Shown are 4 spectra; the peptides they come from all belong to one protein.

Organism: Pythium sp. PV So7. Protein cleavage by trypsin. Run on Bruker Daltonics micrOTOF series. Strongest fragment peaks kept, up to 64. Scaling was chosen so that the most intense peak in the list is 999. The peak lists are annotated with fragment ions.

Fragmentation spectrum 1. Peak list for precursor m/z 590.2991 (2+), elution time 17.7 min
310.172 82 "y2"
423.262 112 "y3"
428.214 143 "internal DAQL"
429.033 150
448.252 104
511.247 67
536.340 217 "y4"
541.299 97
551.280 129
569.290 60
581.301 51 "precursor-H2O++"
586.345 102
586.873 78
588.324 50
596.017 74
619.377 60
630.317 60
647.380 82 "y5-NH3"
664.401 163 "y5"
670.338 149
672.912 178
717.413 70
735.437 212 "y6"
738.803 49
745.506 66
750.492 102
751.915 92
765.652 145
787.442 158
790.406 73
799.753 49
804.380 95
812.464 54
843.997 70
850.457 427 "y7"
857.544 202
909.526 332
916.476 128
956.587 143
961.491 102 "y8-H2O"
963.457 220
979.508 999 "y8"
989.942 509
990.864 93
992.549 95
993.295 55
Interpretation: AEEDAQLLYK
Reliability: very strong
Alternative assignments: none

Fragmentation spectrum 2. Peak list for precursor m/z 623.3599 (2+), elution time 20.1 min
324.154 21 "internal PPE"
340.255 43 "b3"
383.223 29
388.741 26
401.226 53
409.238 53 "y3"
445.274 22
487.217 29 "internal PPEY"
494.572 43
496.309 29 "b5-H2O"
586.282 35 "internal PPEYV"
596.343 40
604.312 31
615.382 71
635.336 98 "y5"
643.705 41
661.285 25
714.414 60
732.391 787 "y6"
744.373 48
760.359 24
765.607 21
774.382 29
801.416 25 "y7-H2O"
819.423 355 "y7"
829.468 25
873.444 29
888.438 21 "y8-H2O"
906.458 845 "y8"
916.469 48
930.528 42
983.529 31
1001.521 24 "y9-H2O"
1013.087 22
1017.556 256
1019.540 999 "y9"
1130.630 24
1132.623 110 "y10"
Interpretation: ILLSSPPEYVK
Reliability: very strong
Alternative assignments: none

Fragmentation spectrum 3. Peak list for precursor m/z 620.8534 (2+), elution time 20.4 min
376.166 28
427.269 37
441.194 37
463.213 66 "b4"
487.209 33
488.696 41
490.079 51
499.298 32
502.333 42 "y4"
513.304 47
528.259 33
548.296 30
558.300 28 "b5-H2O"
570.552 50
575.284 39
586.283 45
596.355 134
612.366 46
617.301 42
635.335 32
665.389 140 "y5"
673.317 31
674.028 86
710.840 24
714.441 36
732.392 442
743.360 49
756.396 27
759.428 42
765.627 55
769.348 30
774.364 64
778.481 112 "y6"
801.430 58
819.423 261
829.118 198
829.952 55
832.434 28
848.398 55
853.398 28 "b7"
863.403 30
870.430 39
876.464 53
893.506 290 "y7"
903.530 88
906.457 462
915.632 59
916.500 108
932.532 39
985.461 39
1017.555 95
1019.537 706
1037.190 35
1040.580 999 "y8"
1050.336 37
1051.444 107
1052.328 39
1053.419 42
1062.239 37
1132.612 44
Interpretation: TVFDIYNKIK
Reliability: very strong
Alternative assignments: none

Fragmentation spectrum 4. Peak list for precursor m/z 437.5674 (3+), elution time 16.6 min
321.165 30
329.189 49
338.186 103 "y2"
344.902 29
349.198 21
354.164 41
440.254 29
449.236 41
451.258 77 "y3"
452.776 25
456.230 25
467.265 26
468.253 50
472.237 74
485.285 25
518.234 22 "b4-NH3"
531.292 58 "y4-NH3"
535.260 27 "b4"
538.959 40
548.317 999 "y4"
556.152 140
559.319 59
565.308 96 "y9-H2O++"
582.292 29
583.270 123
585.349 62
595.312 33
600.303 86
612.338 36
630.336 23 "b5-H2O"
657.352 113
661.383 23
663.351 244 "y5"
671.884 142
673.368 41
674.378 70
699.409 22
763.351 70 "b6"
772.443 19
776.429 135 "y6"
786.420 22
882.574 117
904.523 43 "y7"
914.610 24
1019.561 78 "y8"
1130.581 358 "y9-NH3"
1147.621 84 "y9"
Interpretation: YQDKIDPIYR
Reliability: very strong
Alternative assignments: none

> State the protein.
Annexin (P43SY_001943, A0AAD5LT56, Pythium insidiosum).

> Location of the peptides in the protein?
TVFDIYNKIK (8-17), AEEDAQLLYK (181-190), ILLSSPPEYVK (206-216), YQDKIDPIYR (288-297).

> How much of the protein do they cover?
A total of 41 of 332 residues (12%).